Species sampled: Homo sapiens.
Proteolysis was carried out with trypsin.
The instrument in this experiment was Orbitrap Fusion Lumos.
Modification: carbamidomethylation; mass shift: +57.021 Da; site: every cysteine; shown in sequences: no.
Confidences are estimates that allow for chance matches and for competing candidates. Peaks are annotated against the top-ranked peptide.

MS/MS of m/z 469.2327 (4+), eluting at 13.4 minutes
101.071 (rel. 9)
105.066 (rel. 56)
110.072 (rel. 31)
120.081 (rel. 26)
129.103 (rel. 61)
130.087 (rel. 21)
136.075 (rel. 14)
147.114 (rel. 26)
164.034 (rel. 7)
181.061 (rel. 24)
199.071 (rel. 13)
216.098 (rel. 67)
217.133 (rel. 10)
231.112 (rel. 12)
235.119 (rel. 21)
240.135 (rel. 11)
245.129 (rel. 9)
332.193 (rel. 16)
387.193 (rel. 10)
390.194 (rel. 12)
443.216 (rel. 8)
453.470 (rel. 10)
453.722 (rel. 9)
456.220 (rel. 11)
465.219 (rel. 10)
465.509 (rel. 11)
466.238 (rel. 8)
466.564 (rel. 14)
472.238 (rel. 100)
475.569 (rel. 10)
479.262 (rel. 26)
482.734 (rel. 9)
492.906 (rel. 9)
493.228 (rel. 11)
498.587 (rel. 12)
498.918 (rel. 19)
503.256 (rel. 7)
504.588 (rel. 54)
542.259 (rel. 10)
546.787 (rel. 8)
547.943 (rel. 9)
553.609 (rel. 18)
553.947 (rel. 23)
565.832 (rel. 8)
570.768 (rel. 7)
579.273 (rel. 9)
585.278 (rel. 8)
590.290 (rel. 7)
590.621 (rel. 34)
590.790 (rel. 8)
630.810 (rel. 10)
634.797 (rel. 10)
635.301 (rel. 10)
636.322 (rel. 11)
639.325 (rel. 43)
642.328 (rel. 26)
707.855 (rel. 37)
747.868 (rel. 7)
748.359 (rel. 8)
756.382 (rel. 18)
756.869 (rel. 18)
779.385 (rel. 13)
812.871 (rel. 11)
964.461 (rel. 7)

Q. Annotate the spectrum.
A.
147.114 → y1
332.193 → y3
479.262 → y4
240.135 → y4++
642.328 → y5
779.385 → y6
390.194 → y6++
964.461 → y8
482.734 → y8++
546.787 → y9++
639.325 → y11++
707.855 → y12++
472.238 → y12+++
756.382 → y13++
504.588 → y13+++
553.609 → y14+++
216.098 → b2
129.103 → y1-H2O
130.087 → y1-NH3
630.810 → y11-NH3++
747.868 → y13-NH3++
199.071 → b2-NH3
579.273 → b5-H2O
217.133 → int(FP-CO)
235.119 → int(PH)
245.129 → int(FP)
101.071 → Imm-Q
110.072 → Imm-H
120.081 → Imm-F
136.075 → Imm-Y
553.947 → y14+++ iso1

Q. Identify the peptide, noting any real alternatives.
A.
1) SQFPHGQKGQHYFGQK (firm)

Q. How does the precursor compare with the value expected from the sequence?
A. Calculated m/z 469.2328 implies an error of -0.1 ppm.